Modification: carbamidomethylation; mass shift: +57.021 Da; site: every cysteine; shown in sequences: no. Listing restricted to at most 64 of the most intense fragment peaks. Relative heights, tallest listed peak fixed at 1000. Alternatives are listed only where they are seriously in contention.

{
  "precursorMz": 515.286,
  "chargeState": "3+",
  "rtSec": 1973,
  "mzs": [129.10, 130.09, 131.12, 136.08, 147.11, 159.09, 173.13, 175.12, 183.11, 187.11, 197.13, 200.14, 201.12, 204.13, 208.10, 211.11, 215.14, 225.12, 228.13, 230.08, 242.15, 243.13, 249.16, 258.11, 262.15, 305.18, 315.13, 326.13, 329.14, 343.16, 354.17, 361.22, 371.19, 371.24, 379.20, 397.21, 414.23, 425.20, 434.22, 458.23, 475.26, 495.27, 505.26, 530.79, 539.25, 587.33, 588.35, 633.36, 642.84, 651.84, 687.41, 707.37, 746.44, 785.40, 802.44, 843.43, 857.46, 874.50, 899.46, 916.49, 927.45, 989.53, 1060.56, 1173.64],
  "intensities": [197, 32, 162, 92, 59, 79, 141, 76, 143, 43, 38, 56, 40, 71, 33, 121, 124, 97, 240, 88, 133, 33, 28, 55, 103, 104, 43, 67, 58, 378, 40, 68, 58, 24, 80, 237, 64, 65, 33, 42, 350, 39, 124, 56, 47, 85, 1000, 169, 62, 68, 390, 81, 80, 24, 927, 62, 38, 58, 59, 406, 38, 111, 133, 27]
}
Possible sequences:
1. IQELADQIKAETGK 0.90
Share of listed intensity explained: 25% | Bonds covered: 12 of 13 | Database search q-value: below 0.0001 | From protein: 5-oxoprolinase (SMACR_03136, A0A8S8ZXX1) | Residues: 458-471 | Measured neutral mass: 1542.836 Da
Identified fragments: 147.11 [y1]; 204.13 [y2]; 305.18 [y3]; 434.22 [y4]; 505.26 [y5]; 633.36 [y6]; 746.44 [y7]; 874.50 [y8]; 989.53 [y9]; 495.27 [y9(2+)]; 1060.56 [y10]; 530.79 [y10(2+)]; 1173.64 [y11]; 587.33 [y11(2+)]; 651.84 [y12(2+)]; 242.15 [b2]; 371.19 [b3]; 129.10 [y1-18]; 130.09 [y1-17]; 187.11 [y2-17]; 857.46 [y8-17]; 642.84 [y12-18(2+)]; 707.37 [y13-17(2+)]; 225.12 [b2-17]; 354.17 [b3-17]; 315.13 [int(ADQ)]

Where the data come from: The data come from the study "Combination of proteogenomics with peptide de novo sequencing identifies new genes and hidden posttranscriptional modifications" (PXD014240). The sample was sourced from Sordaria macrospora. Sample details: strain: R19027 (wild type); genotype: wild type; genome: PRJNA391581; material: mycelium; time: 7 days; medium: BMM liquid medium; method: trypsin digestion, pH 8. The proteins had been digested by trypsin.